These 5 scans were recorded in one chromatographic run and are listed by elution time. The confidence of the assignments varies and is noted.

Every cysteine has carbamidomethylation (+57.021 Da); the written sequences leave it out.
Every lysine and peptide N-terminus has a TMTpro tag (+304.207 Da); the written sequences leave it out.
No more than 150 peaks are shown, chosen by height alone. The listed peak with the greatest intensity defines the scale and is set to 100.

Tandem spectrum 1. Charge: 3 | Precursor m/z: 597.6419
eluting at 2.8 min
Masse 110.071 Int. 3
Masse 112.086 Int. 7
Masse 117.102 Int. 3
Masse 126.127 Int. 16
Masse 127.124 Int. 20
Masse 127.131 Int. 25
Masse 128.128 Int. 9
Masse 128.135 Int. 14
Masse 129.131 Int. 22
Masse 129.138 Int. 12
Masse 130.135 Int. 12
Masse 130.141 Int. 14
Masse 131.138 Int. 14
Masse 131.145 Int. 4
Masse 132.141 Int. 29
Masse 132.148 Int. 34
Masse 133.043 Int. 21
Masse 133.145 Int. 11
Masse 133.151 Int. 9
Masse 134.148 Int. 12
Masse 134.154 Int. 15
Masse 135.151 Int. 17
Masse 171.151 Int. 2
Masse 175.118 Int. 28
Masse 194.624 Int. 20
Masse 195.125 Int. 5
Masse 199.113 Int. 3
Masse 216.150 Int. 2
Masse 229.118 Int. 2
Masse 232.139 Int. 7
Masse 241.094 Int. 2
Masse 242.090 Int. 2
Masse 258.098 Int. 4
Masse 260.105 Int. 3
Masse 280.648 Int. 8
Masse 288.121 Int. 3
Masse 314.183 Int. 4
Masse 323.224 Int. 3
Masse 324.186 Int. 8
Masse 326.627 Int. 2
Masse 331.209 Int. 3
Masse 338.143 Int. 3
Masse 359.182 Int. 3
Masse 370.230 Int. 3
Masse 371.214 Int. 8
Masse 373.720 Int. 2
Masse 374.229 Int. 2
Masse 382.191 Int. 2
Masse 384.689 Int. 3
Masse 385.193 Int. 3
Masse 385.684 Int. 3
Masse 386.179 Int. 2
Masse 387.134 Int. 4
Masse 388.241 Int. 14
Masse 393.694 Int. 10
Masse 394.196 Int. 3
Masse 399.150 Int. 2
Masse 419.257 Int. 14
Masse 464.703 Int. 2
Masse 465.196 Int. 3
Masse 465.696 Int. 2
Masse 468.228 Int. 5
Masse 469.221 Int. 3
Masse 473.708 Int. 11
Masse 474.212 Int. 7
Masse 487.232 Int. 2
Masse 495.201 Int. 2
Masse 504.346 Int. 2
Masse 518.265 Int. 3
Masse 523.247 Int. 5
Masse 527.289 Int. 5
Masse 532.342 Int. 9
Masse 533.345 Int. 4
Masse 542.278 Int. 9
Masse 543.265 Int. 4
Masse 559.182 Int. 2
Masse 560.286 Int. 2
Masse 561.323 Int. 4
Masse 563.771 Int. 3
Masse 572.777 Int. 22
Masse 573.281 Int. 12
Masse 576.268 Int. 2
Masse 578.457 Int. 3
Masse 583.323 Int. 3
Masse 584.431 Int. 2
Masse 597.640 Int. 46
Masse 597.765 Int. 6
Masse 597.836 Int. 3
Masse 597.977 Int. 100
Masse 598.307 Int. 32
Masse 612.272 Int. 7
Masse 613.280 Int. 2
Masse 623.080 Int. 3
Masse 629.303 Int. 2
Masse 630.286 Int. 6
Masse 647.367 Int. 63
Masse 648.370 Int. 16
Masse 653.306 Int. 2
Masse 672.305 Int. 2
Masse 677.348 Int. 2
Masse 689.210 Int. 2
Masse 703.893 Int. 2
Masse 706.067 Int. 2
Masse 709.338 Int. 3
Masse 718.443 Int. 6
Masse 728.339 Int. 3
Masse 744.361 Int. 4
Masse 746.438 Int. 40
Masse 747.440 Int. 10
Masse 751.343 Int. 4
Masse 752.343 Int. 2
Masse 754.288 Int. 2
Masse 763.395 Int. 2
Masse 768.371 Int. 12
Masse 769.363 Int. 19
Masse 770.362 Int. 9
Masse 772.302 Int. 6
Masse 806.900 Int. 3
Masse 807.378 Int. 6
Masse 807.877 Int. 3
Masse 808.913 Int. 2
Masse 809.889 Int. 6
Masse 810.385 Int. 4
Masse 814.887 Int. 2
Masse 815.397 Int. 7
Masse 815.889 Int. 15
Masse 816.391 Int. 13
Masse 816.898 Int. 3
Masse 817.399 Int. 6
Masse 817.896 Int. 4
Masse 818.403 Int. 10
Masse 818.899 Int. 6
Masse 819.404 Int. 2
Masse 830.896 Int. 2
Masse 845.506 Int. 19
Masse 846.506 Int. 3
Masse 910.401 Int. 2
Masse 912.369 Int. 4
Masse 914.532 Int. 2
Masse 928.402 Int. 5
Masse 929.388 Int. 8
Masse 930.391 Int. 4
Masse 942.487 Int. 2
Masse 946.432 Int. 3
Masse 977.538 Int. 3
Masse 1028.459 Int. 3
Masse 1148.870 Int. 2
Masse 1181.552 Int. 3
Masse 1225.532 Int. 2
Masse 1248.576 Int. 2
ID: NIDVVCPEGDGRR
Reliability: 99%
From protein: Protease 1 (P15636)
Cleavage: one end was not made by the enzyme
Residues whose order the peaks leave open: P7-E8, G9-D10, G11-R12
Peak assignments: 112.09 -> immonium R-NH3, 126.13 -> tag reporter, 127.12 -> tag reporter, 127.13 -> tag reporter, 128.13 -> tag reporter, 128.14 -> tag reporter, 129.13 -> tag reporter, 129.14 -> tag reporter, 130.14 -> tag reporter, 130.14 -> tag reporter, 131.14 -> tag reporter, 131.15 -> tag reporter, 132.14 -> tag reporter, 132.15 -> tag reporter, 133.04 -> immonium C(cam), 133.15 -> tag reporter, 133.15 -> tag reporter, 134.15 -> tag reporter, 134.15 -> tag reporter, 135.15 -> tag reporter, 175.12 -> y1, 194.62 -> y3++, 195.13 -> y3++ isotope, 229.12 -> internal ID, 260.11 -> internal VC, 280.65 -> y5++, 370.23 -> y3-H2O, 371.21 -> y3-NH3, 382.19 -> y10+++, 384.69 -> y7-H2O++, 386.18 -> internal GDGR, 387.13 -> internal CPE, 388.24 -> y3, 393.69 -> y7++, 394.20 -> y7++ isotope, 399.15 -> internal PEGD, 419.26 -> b1, 464.70 -> y8-H2O++, 465.20 -> y8-NH3++, 465.70 -> y8-NH3++ isotope, 473.71 -> y8++, 474.21 -> y8++ isotope, 504.35 -> a2, 523.25 -> y9++, 532.34 -> b2, 533.35 -> b2 isotope, 542.28 -> y5-H2O, 543.27 -> y5-NH3, 560.29 -> y5, 563.77 -> y10-H2O++, 572.78 -> y10++, 573.28 -> y10++ isotope, 597.64 -> p+++, 612.27 -> internal PEGDGR, 613.28 -> internal PEGDGR isotope, 630.29 -> y11++, 647.37 -> b3, 648.37 -> b3 isotope, 672.31 -> y6-NH3, 718.44 -> a4, 746.44 -> b4, 747.44 -> b4 isotope, 768.37 -> y7-H2O, 769.36 -> y7-NH3, 770.36 -> y7-NH3 isotope, 808.91 -> b12++, 845.51 -> b5, 846.51 -> b5 isotope, 928.40 -> y8-H2O, 929.39 -> y8-NH3, 930.39 -> y8-NH3 isotope, 946.43 -> y8, 1028.46 -> y9-NH3

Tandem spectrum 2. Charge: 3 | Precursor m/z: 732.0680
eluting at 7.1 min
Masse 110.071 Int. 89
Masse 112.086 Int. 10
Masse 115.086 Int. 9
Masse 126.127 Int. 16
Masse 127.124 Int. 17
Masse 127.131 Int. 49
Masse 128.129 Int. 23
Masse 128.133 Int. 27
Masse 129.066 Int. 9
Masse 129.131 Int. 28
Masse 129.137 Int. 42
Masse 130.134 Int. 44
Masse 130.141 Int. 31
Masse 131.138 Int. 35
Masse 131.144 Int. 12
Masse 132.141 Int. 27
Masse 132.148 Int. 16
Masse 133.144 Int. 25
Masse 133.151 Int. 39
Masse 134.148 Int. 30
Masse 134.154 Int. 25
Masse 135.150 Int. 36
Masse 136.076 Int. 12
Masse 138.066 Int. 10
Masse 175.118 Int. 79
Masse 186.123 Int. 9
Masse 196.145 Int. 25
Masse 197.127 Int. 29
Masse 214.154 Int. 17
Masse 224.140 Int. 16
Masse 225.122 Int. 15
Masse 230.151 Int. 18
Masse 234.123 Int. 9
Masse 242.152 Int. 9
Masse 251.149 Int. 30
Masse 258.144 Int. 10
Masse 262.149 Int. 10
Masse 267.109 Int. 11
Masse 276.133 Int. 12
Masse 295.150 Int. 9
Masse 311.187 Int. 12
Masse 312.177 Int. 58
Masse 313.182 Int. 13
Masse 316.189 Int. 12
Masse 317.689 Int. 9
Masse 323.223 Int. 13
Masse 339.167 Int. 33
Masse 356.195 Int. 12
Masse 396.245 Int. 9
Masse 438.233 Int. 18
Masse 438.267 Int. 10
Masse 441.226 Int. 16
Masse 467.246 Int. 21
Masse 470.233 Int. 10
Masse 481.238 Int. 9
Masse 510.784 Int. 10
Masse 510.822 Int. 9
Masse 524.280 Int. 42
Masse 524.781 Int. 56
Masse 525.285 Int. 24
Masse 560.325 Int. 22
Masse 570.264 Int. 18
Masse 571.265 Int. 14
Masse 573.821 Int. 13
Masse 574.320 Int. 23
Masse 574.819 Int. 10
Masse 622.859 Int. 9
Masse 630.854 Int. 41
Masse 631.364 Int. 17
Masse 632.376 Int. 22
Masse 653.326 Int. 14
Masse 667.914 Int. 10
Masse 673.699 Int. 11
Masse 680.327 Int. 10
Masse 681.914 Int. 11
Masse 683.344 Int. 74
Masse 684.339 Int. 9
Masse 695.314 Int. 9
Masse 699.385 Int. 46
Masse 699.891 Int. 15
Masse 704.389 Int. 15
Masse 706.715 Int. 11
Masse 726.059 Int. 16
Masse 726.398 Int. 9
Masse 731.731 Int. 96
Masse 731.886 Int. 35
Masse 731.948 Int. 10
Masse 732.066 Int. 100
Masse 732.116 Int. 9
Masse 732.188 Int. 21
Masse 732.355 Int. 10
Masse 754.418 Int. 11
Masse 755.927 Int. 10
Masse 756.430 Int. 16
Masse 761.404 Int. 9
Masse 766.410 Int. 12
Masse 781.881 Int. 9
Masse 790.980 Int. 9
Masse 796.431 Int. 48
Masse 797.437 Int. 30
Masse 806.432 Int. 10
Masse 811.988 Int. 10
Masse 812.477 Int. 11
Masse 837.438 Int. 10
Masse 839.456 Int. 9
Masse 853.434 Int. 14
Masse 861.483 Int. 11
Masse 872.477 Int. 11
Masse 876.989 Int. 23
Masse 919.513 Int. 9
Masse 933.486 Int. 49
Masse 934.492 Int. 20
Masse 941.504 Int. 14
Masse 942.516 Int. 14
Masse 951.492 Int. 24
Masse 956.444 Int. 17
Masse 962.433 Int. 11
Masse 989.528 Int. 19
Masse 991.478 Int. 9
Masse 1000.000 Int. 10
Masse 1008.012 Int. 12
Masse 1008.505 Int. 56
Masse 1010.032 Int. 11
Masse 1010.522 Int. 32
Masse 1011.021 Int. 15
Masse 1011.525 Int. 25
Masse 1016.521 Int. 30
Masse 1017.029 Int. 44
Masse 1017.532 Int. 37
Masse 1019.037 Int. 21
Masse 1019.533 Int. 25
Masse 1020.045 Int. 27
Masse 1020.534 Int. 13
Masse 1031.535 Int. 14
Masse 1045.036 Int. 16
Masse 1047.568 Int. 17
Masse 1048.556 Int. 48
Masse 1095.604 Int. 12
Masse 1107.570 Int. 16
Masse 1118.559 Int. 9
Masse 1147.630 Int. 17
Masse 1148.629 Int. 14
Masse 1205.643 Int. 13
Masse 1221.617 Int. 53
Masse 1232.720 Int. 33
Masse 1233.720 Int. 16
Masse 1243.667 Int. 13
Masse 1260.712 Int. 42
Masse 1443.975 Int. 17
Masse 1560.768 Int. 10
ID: TRDELEVIHLIEEHR isolated at M+1
Reliability: 99%
From protein: RNA-binding protein RO60 (RO60, P10155)
Residues whose order the peaks leave open: T1-E4
Peak assignments: 110.07 -> immonium H, 112.09 -> immonium R-NH3, 126.13 -> tag reporter, 127.12 -> tag reporter, 127.13 -> tag reporter, 128.13 -> tag reporter, 128.13 -> tag reporter, 129.13 -> tag reporter, 129.14 -> tag reporter, 130.13 -> tag reporter, 130.14 -> tag reporter, 131.14 -> tag reporter, 131.14 -> tag reporter, 132.14 -> tag reporter, 132.15 -> tag reporter, 133.14 -> tag reporter, 133.15 -> tag reporter, 134.15 -> tag reporter, 134.15 -> tag reporter, 135.15 -> tag reporter, 175.12 -> y1, 251.15 -> internal IH, 267.11 -> internal EH, 295.15 -> y2-NH3, 312.18 -> y2, 313.18 -> y2 isotope, 441.23 -> y3, 467.25 -> y7++, 524.78 -> b6++, 525.29 -> b6++ isotope, 570.26 -> y4, 571.27 -> y4 isotope, 574.32 -> b7++, 574.82 -> b7++ isotope, 630.85 -> b8++, 683.34 -> y5, 699.39 -> b9++, 699.89 -> b9++ isotope, 726.06 -> p-NH3+++, 726.40 -> p-NH3+++ isotope, 731.73 -> p+++, 732.07 -> p+++ isotope, 755.93 -> b10++, 756.43 -> b10++ isotope, 796.43 -> y6, 797.44 -> y6 isotope, 806.43 -> b4, 812.48 -> b11++, 876.99 -> b12++, 919.51 -> b5, 933.49 -> y7, 934.49 -> y7 isotope, 941.50 -> b13++, 1010.03 -> b14++, 1031.54 -> b6-NH3, 1048.56 -> b6, 1147.63 -> b7, 1148.63 -> b7 isotope, 1232.72 -> a8, 1233.72 -> a8 isotope, 1243.67 -> b8-NH3, 1260.71 -> b8

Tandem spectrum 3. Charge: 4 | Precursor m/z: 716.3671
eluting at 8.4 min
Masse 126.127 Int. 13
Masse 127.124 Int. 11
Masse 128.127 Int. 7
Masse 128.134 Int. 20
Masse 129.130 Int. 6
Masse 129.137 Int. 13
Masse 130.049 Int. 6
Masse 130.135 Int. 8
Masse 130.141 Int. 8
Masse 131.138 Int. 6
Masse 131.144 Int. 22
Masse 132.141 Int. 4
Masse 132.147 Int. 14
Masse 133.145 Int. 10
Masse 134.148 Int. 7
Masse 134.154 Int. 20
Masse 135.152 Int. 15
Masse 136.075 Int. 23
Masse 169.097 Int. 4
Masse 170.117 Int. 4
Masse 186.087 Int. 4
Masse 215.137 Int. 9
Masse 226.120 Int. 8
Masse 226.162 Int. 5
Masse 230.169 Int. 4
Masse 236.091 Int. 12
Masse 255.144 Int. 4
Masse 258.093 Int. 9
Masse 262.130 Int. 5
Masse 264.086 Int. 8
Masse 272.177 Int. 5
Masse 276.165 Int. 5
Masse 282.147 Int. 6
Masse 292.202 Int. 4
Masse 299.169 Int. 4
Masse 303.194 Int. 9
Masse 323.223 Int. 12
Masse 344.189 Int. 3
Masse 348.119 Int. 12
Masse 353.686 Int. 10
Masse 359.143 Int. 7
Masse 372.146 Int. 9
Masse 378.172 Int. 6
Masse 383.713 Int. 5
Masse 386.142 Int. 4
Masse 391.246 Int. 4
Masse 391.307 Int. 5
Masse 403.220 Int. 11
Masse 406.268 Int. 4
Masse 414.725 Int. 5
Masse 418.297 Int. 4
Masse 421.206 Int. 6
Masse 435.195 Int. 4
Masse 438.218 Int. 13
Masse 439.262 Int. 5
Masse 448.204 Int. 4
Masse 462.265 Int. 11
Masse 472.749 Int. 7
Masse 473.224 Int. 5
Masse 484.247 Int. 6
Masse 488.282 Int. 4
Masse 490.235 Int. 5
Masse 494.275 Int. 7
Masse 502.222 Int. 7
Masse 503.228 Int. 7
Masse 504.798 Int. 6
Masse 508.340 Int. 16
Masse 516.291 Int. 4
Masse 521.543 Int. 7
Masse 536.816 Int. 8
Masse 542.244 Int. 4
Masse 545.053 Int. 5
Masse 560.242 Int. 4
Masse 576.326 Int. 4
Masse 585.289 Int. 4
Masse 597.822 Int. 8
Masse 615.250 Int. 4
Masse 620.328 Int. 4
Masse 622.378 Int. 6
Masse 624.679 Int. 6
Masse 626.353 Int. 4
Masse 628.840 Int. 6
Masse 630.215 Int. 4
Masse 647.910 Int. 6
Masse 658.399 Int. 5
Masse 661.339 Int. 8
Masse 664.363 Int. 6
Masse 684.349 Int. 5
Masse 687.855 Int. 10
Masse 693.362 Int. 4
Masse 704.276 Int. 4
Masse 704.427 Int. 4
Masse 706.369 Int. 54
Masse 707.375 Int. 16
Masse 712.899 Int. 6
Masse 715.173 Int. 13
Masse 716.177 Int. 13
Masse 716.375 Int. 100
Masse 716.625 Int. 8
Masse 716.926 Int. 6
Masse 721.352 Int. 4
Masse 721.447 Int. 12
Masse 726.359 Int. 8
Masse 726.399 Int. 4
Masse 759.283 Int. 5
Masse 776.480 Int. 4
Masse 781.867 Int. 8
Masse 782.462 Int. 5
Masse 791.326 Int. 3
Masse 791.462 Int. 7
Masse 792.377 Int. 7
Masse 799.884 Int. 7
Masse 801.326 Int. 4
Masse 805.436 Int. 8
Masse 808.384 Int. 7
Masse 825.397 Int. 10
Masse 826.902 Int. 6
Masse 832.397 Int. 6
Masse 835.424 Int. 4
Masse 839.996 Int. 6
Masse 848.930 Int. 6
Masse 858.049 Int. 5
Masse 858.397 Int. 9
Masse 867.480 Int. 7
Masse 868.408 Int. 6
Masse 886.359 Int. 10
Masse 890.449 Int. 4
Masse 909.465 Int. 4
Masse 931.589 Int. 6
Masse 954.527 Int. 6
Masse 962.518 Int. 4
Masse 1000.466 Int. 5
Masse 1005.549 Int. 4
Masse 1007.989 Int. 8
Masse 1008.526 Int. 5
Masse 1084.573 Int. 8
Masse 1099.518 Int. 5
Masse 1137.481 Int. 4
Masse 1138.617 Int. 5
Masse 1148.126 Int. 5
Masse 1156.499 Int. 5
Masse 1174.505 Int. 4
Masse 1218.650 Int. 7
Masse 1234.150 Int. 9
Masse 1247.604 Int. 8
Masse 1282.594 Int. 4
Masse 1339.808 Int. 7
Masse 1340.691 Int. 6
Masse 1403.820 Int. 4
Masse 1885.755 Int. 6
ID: GGSEAVVTLEPCEGADTYVNGK isolated at M+1
Reliability: 90%
From protein: Kinesin-like protein KIF1A (KIF1A, Q12756)
Residues whose order the peaks leave open: G1-A5, V7-T8, L9-Y18
Peak assignments: 126.13 -> tag reporter, 127.12 -> tag reporter, 128.13 -> tag reporter, 128.13 -> tag reporter, 129.13 -> tag reporter, 129.14 -> tag reporter, 130.14 -> tag reporter, 130.14 -> tag reporter, 131.14 -> tag reporter, 131.14 -> tag reporter, 132.14 -> tag reporter, 132.15 -> tag reporter, 133.15 -> tag reporter, 134.15 -> tag reporter, 134.15 -> tag reporter, 135.15 -> tag reporter, 136.08 -> immonium Y, 226.16 -> y1++, 488.28 -> b3-H2O, 508.34 -> y2, 622.38 -> y3, 704.43 -> y4-NH3, 706.37 -> b5, 707.38 -> b5 isotope, 721.45 -> y4, 805.44 -> b6, 867.48 -> y5-NH3, 1005.55 -> b8

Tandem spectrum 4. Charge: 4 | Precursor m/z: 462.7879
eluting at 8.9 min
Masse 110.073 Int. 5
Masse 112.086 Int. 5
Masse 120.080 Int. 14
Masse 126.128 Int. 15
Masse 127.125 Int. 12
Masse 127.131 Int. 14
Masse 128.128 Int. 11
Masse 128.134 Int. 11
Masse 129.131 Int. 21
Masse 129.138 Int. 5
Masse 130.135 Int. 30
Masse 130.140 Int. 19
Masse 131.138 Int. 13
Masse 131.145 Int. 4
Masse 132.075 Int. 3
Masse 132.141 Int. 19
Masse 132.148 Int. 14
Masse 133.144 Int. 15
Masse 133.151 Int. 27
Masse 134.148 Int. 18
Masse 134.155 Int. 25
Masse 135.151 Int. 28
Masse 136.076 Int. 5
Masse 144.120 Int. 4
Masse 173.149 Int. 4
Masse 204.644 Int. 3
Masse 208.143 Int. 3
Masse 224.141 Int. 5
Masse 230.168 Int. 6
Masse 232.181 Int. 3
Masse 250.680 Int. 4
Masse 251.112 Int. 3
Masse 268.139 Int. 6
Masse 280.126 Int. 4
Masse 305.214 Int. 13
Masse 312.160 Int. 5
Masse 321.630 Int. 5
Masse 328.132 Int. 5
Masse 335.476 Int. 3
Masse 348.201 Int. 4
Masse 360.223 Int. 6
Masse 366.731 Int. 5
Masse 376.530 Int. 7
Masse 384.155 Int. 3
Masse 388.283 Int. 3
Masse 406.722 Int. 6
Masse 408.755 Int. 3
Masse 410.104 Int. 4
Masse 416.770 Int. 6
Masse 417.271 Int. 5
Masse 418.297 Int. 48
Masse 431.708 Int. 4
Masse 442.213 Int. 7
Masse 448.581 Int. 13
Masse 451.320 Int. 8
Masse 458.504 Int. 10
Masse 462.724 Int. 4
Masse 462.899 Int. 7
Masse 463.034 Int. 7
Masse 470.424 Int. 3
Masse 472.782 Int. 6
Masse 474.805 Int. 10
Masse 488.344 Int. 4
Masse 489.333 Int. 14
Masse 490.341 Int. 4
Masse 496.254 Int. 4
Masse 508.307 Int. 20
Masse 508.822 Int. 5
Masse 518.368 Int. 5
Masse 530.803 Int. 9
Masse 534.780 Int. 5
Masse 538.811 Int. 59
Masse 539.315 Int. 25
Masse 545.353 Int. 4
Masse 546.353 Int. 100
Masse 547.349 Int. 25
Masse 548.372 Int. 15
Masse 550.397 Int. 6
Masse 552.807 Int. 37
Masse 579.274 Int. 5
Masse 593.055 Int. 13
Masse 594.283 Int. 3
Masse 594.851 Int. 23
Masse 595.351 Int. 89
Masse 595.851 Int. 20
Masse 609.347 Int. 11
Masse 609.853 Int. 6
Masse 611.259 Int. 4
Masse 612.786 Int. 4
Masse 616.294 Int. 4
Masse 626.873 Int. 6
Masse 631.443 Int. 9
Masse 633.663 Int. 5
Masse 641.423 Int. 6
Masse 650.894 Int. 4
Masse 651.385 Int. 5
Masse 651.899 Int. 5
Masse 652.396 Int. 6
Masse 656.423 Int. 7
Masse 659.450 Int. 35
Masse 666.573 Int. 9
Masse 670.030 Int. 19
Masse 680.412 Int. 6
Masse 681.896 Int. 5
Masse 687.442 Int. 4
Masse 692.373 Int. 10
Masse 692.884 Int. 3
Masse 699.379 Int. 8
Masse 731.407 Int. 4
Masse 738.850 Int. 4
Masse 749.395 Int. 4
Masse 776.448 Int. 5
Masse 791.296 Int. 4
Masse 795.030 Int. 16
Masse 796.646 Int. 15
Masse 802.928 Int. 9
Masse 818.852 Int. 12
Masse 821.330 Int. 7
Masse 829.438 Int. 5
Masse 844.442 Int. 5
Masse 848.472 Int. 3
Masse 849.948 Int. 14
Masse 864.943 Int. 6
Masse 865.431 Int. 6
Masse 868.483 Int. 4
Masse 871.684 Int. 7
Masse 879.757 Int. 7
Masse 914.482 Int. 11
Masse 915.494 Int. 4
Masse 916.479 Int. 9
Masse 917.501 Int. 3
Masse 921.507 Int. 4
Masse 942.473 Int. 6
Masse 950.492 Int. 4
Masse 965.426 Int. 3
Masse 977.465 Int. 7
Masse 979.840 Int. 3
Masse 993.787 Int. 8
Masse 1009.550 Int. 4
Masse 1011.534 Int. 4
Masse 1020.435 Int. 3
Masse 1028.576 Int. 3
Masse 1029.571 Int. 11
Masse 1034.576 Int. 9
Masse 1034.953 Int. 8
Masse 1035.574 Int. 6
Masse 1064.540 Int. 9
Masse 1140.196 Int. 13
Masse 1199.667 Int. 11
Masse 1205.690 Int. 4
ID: LAGIIN[-17.0265]FQRPK
Reliability: 70%
Peak assignments: 112.09 -> immonium R-NH3, 120.08 -> immonium F, 126.13 -> tag reporter, 127.13 -> tag reporter, 127.13 -> tag reporter, 128.13 -> tag reporter, 128.13 -> tag reporter, 129.13 -> tag reporter, 129.14 -> tag reporter, 130.14 -> tag reporter, 130.14 -> tag reporter, 131.14 -> tag reporter, 131.15 -> tag reporter, 132.14 -> tag reporter, 132.15 -> tag reporter, 133.14 -> tag reporter, 133.15 -> tag reporter, 134.15 -> tag reporter, 134.16 -> tag reporter, 135.15 -> tag reporter, 305.21 -> tag ion, 416.77 -> y4++, 417.27 -> y4++ isotope, 418.30 -> b1, 451.32 -> y1, 489.33 -> b2, 490.34 -> b2 isotope, 518.37 -> a3, 538.81 -> y6++, 539.32 -> y6++ isotope, 546.35 -> b3, 548.37 -> y2, 595.35 -> y7++, 595.85 -> y7++ isotope, 631.44 -> a4, 641.42 -> b4-H2O, 650.89 -> b9++, 651.90 -> y8++, 652.40 -> y8++ isotope, 659.45 -> b4, 680.41 -> y9++, 687.44 -> y3-NH3

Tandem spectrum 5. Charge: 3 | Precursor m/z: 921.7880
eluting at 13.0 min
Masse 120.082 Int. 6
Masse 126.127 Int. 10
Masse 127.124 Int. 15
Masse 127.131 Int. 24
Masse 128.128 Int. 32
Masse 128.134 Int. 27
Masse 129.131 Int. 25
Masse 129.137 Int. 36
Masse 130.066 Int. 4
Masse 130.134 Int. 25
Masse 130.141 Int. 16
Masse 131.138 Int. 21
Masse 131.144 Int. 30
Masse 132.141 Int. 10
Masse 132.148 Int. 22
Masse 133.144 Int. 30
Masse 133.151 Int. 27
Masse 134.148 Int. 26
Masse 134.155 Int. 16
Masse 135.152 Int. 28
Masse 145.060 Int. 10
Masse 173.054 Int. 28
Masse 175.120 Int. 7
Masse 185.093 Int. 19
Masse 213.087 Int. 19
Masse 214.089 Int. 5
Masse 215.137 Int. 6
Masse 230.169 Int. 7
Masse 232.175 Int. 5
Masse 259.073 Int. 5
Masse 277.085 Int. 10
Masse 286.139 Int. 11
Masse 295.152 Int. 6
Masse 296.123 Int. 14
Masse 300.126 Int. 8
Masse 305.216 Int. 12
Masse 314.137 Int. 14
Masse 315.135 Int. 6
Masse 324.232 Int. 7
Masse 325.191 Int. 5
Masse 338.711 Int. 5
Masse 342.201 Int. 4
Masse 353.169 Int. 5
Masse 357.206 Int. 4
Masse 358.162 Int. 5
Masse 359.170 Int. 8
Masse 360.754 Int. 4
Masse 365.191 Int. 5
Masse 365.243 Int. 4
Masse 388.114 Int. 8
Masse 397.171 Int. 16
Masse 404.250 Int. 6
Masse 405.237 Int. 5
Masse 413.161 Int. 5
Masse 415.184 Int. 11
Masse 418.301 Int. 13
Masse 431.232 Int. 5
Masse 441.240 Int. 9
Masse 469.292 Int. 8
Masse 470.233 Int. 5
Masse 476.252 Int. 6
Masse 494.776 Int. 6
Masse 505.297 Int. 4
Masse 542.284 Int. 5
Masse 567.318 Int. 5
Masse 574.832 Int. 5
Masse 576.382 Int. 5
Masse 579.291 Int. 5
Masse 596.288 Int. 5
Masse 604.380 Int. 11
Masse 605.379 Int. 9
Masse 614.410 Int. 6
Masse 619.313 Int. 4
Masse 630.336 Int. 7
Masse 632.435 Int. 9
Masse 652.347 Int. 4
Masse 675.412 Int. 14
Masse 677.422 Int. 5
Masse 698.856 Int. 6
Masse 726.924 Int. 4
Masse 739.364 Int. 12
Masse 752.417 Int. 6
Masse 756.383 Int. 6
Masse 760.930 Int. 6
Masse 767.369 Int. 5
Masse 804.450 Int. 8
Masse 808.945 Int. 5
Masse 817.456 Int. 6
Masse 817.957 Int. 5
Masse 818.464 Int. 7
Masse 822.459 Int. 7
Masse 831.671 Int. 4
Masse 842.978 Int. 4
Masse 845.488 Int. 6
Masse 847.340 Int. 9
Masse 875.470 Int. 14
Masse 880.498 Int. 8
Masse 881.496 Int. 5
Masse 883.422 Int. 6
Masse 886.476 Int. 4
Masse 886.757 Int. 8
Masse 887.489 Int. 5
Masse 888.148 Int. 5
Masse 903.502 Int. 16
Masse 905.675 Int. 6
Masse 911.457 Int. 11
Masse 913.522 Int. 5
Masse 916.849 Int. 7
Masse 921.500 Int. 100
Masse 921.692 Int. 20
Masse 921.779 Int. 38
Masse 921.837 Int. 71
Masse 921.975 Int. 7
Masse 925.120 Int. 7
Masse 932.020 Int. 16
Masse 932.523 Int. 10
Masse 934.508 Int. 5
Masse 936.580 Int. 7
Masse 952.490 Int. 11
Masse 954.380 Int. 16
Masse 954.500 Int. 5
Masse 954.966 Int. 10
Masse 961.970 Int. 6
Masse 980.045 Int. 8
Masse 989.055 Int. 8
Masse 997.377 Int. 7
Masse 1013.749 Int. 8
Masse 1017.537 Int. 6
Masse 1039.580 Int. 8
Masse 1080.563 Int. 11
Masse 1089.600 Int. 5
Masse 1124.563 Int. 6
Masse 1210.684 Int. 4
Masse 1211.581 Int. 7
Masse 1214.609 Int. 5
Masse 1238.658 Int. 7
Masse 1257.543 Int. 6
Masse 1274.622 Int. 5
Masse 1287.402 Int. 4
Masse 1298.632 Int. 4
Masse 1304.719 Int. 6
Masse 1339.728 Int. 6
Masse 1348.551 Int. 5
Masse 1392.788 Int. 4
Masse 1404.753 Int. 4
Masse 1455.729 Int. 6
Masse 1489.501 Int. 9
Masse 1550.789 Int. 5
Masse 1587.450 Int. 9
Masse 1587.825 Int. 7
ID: WLAEM[+15.9949]EMPDTLEDLEVVQHR isolated at M+2
Reliability: 50%
Peak assignments: 126.13 -> tag reporter, 127.12 -> tag reporter, 127.13 -> tag reporter, 128.13 -> tag reporter, 128.13 -> tag reporter, 129.13 -> tag reporter, 129.14 -> tag reporter, 130.13 -> tag reporter, 130.14 -> tag reporter, 131.14 -> tag reporter, 131.14 -> tag reporter, 132.14 -> tag reporter, 132.15 -> tag reporter, 133.14 -> tag reporter, 133.15 -> tag reporter, 134.15 -> tag reporter, 134.16 -> tag reporter, 135.15 -> tag reporter, 175.12 -> y1, 295.15 -> y2-NH3, 305.22 -> tag ion, 576.38 -> a2, 604.38 -> b2, 605.38 -> b2 isotope, 675.41 -> b3, 767.37 -> y13-NH3++, 804.45 -> b4, 880.50 -> y7, 881.50 -> y7 isotope, 1124.56 -> y9, 1211.58 -> b7, 1550.79 -> y13

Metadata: Sample source (organism): Homo sapiens. Post-mortem spinal cord tissue from C9orf72 ALS patients treated with the antisense oligonucleotide BIIB078, untreated C9orf72 ALS cases and controls was profiled by global proteomics to assess target engagement and proteome changes. Samples were TMT-multiplexed in two batches, each fractionated offline by high-pH reversed-phase chromatography. The digesting enzyme was trypsin. Setup: Orbitrap Astral, HCD.